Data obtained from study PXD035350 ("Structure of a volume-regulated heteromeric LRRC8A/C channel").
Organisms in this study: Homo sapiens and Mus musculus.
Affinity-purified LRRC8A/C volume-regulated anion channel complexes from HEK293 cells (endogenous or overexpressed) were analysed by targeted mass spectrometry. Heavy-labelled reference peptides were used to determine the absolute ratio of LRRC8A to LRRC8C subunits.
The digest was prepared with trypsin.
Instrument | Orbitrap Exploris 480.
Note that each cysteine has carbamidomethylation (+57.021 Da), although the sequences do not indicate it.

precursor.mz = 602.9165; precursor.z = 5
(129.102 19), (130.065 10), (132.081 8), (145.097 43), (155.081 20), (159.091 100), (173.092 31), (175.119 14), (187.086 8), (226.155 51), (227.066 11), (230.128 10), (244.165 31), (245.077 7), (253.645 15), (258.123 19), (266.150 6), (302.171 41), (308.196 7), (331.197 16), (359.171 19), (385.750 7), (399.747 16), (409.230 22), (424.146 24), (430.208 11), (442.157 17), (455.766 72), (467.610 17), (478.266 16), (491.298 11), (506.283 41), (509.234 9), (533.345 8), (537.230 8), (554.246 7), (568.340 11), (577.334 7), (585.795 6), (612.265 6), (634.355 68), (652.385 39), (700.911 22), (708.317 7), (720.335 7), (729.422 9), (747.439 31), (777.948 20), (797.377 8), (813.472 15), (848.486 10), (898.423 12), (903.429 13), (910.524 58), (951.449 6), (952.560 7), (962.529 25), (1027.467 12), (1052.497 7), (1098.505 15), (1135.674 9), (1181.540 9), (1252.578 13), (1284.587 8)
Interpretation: TAWAETSRPPETEPGPPAPKPPLPPPHR
Estimated probability: 99%
PTMs: none
Molecular formula: C137H208N38O39
Monoisotopic mass: 3009.5461 Da
Precursor error: +0.0 ppm
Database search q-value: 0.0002
Protein match: Protein PRRC2A (PRRC2A, P48634)
Residues: 390-417
Measured neutral mass: 3009.546 Da
Peaks accounted for:
m/z 175.119: y1
m/z 409.230: y3
m/z 506.283: y4
m/z 253.645: y4(2+)
m/z 302.171: y5(2+)
m/z 813.472: y7
m/z 910.524: y8
m/z 455.766: y8(2+)
m/z 1135.674: y10
m/z 568.340: y10(2+)
m/z 652.385: y12(2+)
m/z 700.911: y13(2+)
m/z 467.610: y13(3+)
m/z 729.422: y14(2+)
m/z 777.948: y15(2+)
m/z 173.092: b2
m/z 359.171: b3
m/z 430.208: b4
m/z 903.429: b8
m/z 155.081: b2-H2O
m/z 145.097: a2
m/z 226.155: internal-PK
m/z 230.128: internal-AW-CO
m/z 258.123: internal-AW
m/z 266.150: internal-PPA
m/z 308.196: internal-PPL
m/z 491.298: internal-PPAPK
m/z 533.345: internal-PKPPL
m/z 554.246: internal-PPETE
m/z 159.091: W immonium
Probable co-eluting peptide: EDGGTLGVFSPK (2+, m/z 603.80): y2 244.165, b2 245.077, y3 331.197, y4 478.266, y5 577.334, y6 634.355, y7 747.439, y8 848.486, y10 962.529